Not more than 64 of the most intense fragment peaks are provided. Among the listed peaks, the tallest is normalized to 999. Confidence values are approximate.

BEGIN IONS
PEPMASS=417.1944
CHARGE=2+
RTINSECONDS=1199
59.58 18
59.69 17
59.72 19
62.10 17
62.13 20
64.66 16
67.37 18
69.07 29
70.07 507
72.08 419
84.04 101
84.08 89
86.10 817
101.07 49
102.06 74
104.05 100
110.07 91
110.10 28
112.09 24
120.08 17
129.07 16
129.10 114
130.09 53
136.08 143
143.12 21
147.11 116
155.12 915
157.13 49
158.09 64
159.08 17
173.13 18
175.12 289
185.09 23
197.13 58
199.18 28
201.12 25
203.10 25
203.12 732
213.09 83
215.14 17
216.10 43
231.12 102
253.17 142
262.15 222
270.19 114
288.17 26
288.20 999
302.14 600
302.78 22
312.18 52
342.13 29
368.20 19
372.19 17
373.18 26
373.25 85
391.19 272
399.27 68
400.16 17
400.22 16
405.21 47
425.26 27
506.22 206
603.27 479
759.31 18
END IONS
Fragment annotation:
mz,ion
175.12,y1
262.15,y2
391.19,y3
506.22,y4
603.27,y5
302.14,y5 2+
231.12,b2
158.09,y1-NH3
373.18,y3-H2O
203.12,a2
185.09,internal PD-CO
213.09,internal PD
342.13,internal PDE
70.07,immonium P
72.08,immonium V
84.04,immonium E-H2O
102.06,immonium E
104.05,immonium M
112.09,immonium R-NH3
Hits:
#1 VMPDESR (secure, 99%)
Elemental formula: C33H56N10O13S
Theoretical neutral mass: 832.3749 Da
Precursor mass error: -0.8 ppm
Order not shown by the fragments: V1-M2

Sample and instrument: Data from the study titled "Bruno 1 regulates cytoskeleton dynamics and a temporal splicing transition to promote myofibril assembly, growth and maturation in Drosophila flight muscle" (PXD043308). Source species: Drosophila melanogaster. Enzyme used for proteolysis: trypsin. MS2 spectra: HCD, acquired on Q Exactive HF.